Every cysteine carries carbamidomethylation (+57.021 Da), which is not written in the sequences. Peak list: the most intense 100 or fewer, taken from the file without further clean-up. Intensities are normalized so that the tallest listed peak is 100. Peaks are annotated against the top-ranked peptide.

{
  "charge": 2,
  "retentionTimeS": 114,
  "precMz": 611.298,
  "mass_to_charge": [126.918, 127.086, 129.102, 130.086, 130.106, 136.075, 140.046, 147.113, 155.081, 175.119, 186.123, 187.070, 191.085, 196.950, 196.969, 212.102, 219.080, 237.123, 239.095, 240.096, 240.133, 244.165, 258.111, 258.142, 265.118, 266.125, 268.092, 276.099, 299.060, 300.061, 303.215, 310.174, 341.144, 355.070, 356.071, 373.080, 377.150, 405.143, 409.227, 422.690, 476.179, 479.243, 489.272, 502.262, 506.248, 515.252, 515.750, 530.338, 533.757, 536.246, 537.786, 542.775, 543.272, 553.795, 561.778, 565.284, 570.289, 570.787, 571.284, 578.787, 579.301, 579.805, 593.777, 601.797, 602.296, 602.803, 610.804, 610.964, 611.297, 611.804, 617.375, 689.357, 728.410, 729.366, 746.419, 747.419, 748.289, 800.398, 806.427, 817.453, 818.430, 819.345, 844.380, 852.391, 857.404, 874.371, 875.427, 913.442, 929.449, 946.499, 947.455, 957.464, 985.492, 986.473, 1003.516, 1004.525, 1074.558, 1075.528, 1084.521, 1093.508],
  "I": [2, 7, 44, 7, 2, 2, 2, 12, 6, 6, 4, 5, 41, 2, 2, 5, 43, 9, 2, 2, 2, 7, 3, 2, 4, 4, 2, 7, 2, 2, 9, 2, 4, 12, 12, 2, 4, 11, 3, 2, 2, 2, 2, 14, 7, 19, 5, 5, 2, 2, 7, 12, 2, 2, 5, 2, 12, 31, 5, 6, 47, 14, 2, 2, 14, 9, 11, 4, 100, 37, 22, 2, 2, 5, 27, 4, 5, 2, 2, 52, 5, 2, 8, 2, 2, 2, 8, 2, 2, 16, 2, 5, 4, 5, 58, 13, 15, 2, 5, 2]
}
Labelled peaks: 147.11 y1, 303.22 y2, 530.34 y4, 617.38 y5, 746.42 y6, 817.45 y7, 409.23 y7²⁺, 946.50 y8, 1003.52 y9, 502.26 y9²⁺, 1074.56 y10, 537.79 y10²⁺, 219.08 b2, 276.10 b3, 405.14 b4, 476.18 b5, 129.10 y1-H2O, 130.09 y1-NH3, 728.41 y6-H2O, 985.49 y9-H2O, 986.47 y9-NH3, 155.08 b2-CH4SO, 212.10 b3-CH4SO, 341.14 b4-CH4SO, 191.09 a2, 377.15 a4, 579.30 p-CH4SO²⁺, 602.30 p-H2O²⁺, 611.30 p²⁺, 187.07 internal GE, 240.10 internal AGE-H2O, 258.11 internal AGE, 130.11 y1-H2O+i, 579.81 p-CH4SO²⁺+i, 602.80 p-H2O²⁺+i, 611.80 p²⁺+i, 747.42 y6+i, 1004.53 y9+i
Putative IDs:
  M[Oxidation]AGEAESNLRK [0.99]
Modified residues: oxidation on M1; Molecular formula: C48H84N16O19S; Theoretical neutral mass: 1220.5819 Da; Bond coverage: 9 of 10; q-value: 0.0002; Precursor neutral mass: 1220.581 Da; Residues the ladder does not order: N8-L9

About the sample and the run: Protein cleavage by trypsin. The technique used to fragment the peptides was HCD.